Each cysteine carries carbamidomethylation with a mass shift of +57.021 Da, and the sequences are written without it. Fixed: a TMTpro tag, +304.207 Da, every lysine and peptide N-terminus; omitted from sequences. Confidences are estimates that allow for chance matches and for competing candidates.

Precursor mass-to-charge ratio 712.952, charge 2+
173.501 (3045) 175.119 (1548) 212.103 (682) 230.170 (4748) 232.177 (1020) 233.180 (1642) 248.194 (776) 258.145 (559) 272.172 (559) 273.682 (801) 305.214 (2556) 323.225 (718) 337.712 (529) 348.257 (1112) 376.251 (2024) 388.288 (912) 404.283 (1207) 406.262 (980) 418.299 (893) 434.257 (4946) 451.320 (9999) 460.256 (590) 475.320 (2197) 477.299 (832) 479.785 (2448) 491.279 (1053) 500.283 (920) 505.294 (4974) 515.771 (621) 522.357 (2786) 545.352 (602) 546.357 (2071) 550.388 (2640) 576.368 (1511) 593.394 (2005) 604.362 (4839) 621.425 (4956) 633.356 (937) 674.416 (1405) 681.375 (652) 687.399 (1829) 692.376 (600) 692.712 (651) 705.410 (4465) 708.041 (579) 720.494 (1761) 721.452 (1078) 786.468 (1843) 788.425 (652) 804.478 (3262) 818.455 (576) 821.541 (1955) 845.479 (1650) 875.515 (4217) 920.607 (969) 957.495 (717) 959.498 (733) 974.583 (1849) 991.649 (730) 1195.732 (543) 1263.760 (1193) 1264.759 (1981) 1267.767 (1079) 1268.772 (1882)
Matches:
1) EAVTVAVK: almost certain, 99%
Elemental formula: C52[13C]14H115N11[15N]4O18
Matched intensity: 53%
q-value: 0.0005
Precursor neutral mass: 1423.889 Da
Residues whose order the peaks leave open: none
Ion assignments:
y1: 451.320
b2: 505.294
y3: 621.425
b1: 434.257
b3: 604.362
b4: 705.410
b6: 875.515
b5: 804.478
y2: 550.388
tag ion: 305.214
y5: 821.541
b7: 974.583
b5-H2O: 786.468
b4-H2O: 687.399
y4: 720.494
a3: 576.368
a1: 406.262
y6: 920.607
a2: 477.299
y7: 991.649

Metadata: Species sampled: Rattus norvegicus. Experimental condition: material: whole brain. Digested with trypsin. Acquisition details: instrument Orbitrap Fusion, fragmentation HCD.